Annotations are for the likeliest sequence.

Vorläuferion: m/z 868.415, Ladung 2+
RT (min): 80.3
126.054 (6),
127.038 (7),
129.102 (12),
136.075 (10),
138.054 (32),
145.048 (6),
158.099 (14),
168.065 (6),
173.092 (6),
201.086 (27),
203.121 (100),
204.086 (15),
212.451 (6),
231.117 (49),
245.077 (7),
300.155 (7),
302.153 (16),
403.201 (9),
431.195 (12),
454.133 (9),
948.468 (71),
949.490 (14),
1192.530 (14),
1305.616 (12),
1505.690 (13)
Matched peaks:
129.10,y(1)-H2O
136.08,immonium Y
173.09,internal AE-CO
201.09,internal AE
203.12,a(2)
231.12,b(2)
300.16,internal VAE
302.15,b(3)
431.20,b(4)
948.47,y(8)
1192.53,y(10)
1305.62,y(11)
1505.69,y(13)
Call: MVAELDEPAEQNYVK
Conf.: probable, 90%
Alternatives: -
Mods: none; Formula: C75H118N18O27S; Cleavages seen: 5 of 14; From protein: magnesium chelatase (CHLH, I1JND2); Position in protein: 1110-1124; Species: Glycine max; Neutral mass: 1734.815 Da; Order not shown by the fragments: M1-V2, D6-E7, P8-K15

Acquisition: Source species: Glycine max. Sample conditions: material: leaf; setting: growth chamber, vermiculite; time: 28 days after planting. Cleavage enzyme: trypsin. Spectra were acquired on Q Exactive HF.